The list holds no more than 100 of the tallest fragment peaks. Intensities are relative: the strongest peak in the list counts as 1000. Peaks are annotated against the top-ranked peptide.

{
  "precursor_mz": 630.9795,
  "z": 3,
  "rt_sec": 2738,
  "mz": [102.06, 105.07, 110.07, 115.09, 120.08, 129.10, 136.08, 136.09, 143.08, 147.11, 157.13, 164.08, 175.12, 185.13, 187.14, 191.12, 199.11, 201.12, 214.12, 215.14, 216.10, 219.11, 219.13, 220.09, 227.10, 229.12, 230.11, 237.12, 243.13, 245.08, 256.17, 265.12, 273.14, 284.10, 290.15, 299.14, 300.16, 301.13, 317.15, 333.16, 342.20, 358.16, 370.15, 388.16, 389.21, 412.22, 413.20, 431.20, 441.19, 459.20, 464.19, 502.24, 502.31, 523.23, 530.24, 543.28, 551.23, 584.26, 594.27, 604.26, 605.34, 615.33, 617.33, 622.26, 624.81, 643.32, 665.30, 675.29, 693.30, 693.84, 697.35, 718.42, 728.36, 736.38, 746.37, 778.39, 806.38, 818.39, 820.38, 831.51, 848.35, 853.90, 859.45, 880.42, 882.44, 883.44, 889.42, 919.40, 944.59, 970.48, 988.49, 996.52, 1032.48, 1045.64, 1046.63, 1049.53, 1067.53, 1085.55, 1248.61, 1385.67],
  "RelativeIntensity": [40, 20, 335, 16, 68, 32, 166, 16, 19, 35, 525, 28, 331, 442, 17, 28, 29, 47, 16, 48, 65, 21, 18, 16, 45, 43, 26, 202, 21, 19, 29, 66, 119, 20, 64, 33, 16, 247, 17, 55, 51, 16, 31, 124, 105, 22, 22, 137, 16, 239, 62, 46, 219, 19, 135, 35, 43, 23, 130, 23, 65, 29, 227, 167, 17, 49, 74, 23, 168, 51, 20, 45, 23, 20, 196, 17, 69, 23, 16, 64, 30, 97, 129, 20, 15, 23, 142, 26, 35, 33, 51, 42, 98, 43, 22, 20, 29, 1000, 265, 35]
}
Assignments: 102.06 -> immonium E; 110.07 -> immonium H; 115.09 -> internal-AA-28; 136.08 -> immonium Y; 143.08 -> internal-AA; 157.13 -> a2; 175.12 -> y1; 185.13 -> b2; 199.11 -> internal-PE-28; 201.12 -> internal-DL-28; 215.14 -> internal-EI-28; 227.10 -> internal-PE; 229.12 -> internal-DL; 230.11 -> internal-AAS; 243.13 -> internal-EI; 245.08 -> internal-ED; 256.17 -> b3; 273.14 -> internal-YH-28; 290.15 -> y2; 301.13 -> internal-YH; 358.16 -> internal-IED; 370.15 -> internal-SYH-18; 388.16 -> internal-SYH; 389.21 -> y3; 459.20 -> internal-ASYH; 464.19 -> internal-YHY; 543.28 -> y9^2; 551.23 -> internal-SYHY; 584.26 -> internal-PEIED; 615.33 -> a6; 617.33 -> y5; 624.81 -> y10^2; 643.32 -> b6; 728.36 -> y6-18; 746.37 -> y6; 778.39 -> a7; 806.38 -> b7; 818.39 -> y13^2; 853.90 -> y14^2; 859.45 -> y7; 880.42 -> y15-18^2; 889.42 -> y15^2; 970.48 -> y8-18; 988.49 -> y8; 1032.48 -> b9; 1067.53 -> y9-18; 1085.55 -> y9; 1248.61 -> y10; 1385.67 -> y11
Matches:
1. IAASYHYPEIEDLVDR	near certain
Elemental formula: C85H127N21O28 | Theoretical neutral mass: 1889.9159 Da | Cleavages seen: 13 of 15 | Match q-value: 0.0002 | Cleavage: one end was not made by the enzyme | Residues the ladder does not order: S4-Y5, D12-L13

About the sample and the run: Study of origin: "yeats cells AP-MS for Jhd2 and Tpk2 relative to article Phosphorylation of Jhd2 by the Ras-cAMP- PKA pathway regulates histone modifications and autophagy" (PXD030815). organism=Saccharomyces cerevisiae. Yeast grown in YPD to OD600 1.0; bead-beater lysis; anti-FLAG or IgG bead pull-down of tagged bait; on-bead reduction, alkylation, trypsin digestion; C18 desalting; nanoLC (PepMap C18, 70 min gradient) on Q Exactive HF, DDA; Proteome Discoverer search with phosphosites. Sample conditions: material: affinity-purified protein complexes from cell lysate; medium: YPD rich medium; time: grown to OD600 1.0; extract: anti-FLAG or IgG bead affinity purification, on-bead trypsin digest. Proteins were proteolysed with trypsin. Precursors were fragmented using HCD; instrument: Q Exactive HF.